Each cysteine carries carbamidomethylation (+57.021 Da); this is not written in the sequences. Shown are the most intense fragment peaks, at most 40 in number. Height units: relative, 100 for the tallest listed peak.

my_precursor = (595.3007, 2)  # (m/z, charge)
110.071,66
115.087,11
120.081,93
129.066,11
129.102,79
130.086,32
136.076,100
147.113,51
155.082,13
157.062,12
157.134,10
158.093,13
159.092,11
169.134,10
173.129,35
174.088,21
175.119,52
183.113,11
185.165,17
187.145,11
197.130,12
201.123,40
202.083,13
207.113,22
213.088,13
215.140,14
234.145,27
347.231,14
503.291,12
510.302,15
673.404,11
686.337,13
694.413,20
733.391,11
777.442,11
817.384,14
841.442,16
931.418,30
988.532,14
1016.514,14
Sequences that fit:
  NSFM(ox)ALYLSK	99%
Modified residues: oxidation on M4
Calculated mass: 1188.5849 Da
Precursor mass error: +1.6 ppm
Bonds covered: 7 of 9
Protein match: Laminin subunit alpha-3 (LAMA3, Q16787)
Position in protein: 3032-3041
Measured neutral mass: 1188.587 Da
Stretches of unproven order: N1-S2, A5-L6
Fragment ions: 147.113 y1 | 234.145 y2 | 347.231 y3 | 510.302 y4 | 694.413 y6 | 841.442 y7 | 988.532 y8 | 202.083 b2 | 129.102 y1-H2O | 130.086 y1-NH3 | 174.088 a2 | 173.129 int. LS-CO | 183.113 int. LS-H2O | 201.123 int. LS | 120.081 imm. F | 136.076 imm. Y

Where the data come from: Species: Homo sapiens. Sample details: material: integrin adhesion complexes from keratinocytes; time: 72 h culture; extract: DTBP-crosslinked integrin adhesion complex isolation, in-gel trypsin digestion. The peptides come from proteins digested with trypsin. Spectra from Q Exactive HF.